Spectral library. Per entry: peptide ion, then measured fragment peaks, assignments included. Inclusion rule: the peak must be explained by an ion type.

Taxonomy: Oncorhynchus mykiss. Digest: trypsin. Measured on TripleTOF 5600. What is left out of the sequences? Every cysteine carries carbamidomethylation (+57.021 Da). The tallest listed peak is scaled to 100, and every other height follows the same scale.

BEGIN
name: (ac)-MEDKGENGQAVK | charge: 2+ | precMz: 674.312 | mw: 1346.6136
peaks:
m=246.185 h=46 y2
m=578.795 h=23 y11-H2O++
m=616.346 h=31 y6
m=665.303 h=31 parent-H2O++
m=665.794 h=46 parent-NH3++
m=714.263 h=15 b6-H2O
m=732.294 h=15 b6
m=802.399 h=100 y8
m=846.335 h=15 b7
m=1045.519 h=31 y10
m=1102.463 h=15 b10
m=1174.548 h=8 y11
m=1201.505 h=15 b11
END
Estimated probability: 99%